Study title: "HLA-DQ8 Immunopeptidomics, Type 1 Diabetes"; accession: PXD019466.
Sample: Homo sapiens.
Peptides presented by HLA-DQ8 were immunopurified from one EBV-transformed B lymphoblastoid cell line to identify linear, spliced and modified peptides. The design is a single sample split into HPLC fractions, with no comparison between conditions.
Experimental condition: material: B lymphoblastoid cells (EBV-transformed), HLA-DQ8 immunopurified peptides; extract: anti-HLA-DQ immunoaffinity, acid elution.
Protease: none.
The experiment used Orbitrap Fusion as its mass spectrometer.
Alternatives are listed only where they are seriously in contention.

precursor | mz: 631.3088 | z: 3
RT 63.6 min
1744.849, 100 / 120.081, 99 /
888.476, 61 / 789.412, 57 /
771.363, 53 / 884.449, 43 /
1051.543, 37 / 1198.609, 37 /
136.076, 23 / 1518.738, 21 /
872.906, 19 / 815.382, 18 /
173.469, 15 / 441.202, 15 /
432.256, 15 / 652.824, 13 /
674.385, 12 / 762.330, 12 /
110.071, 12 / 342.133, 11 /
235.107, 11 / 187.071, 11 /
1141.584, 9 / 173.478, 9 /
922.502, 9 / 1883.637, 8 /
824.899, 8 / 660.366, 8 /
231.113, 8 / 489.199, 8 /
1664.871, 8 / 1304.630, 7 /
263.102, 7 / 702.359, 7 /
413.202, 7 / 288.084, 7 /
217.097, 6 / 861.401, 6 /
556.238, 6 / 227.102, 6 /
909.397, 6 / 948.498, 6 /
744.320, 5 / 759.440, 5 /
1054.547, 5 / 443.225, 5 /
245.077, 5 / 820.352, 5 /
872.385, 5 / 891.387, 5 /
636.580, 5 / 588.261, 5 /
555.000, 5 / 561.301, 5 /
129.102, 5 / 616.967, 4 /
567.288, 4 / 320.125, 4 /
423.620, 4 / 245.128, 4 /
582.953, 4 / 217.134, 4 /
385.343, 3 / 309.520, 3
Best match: FPEDVYSAVLSKDVHEG
Estimated probability: 99%
Calculated monoisotopic mass: 1890.9000 Da; Precursor error: +2.4 ppm; Intensity explained: 54%; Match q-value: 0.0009; Organism: Homo sapiens; Observed mass: 1890.905 Da
Ions assigned: 110.071 imm. H | 120.081 imm. F | 136.076 imm. Y | 187.071 y2-H2O+ | 217.134 a2+ | 227.102 int(PE) | 245.077 int(ED) | 245.128 b2+ | 441.202 y4+ | 489.199 b4+ | 556.238 y5+ | 588.261 b5+ | 652.824 y12++ | 702.359 y13++ | 771.363 y7+ | 815.382 y15-H2O++ | 820.352 b7-H2O+ | 872.906 y16++ | 884.449 y8+ | 891.387 b8-H2O+ | 909.397 b8+ | 1054.547 y10+ | 1141.584 y11+ | 1304.630 y12+ | 1518.738 y14+ | 1744.849 y16+